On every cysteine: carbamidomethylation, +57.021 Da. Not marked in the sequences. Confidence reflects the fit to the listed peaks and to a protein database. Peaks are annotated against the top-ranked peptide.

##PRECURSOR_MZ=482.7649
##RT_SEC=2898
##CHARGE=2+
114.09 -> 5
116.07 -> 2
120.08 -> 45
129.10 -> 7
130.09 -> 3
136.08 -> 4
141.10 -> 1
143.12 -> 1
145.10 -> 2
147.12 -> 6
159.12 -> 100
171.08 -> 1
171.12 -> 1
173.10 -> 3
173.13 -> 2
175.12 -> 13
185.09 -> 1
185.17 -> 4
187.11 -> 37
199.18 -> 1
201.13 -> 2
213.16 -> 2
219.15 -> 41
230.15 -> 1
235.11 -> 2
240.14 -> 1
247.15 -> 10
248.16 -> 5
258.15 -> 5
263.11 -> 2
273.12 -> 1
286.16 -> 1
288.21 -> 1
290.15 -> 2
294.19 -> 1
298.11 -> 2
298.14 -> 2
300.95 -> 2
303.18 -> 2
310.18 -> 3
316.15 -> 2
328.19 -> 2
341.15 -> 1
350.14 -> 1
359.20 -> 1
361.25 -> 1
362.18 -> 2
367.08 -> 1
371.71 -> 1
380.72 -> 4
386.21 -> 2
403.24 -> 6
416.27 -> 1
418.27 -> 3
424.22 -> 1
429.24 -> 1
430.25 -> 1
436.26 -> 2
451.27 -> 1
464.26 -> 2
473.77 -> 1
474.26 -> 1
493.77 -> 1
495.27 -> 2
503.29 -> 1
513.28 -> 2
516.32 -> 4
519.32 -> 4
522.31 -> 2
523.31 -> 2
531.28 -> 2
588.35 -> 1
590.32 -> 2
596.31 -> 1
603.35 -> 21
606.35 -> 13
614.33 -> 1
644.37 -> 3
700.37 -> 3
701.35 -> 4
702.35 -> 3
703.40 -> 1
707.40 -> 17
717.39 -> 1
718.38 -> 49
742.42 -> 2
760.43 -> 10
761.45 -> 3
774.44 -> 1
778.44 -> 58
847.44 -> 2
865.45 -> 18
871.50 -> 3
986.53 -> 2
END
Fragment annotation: 175.12 -> y1 +R, 290.15 -> y2 +D, 403.24 -> y3 +L, 516.32 -> y4 +L, 603.35 -> y5 +S, 718.38 -> y6 +D, 865.45 -> y7 +F, 247.15 -> b2 +VF, 362.18 -> b3 +D, 273.12 -> y2-NH3, 386.21 -> y3-NH3, 700.37 -> y6-H2O, 701.35 -> y6-NH3, 847.44 -> y7-H2O, 424.22 -> y7-H2O²⁺, 219.15 -> a2, 474.26 -> p-NH3²⁺, 298.14 -> internal DSL-H2O, 316.15 -> internal DSL, 350.14 -> internal FDS, 429.24 -> internal DSLL, 120.08 -> F immonium
Top hit: VFDSLLDR (0.99)
Chemical formula: C43H69N11O14
Precursor error: +13.2 ppm
Matched intensity: 38%
Cleavages seen: 7 of 7
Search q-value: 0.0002
Further peaks fit a co-eluting peptide: FVLVDPALADKEK/3 at m/z 482.28, with 147.12 -> y1, 590.32 -> y5, 742.42 -> b7, 774.44 -> y7, 871.50 -> y8, 986.53 -> y9

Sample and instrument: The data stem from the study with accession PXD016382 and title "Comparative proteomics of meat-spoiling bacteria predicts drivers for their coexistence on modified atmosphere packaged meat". Sample conditions: material: bacterial cells; medium: meat simulation medium; time: exponential growth phase. Proteins were subjected to digestion with trypsin. Note that the data were acquired on Q Exactive HF-X with HCD fragmentation.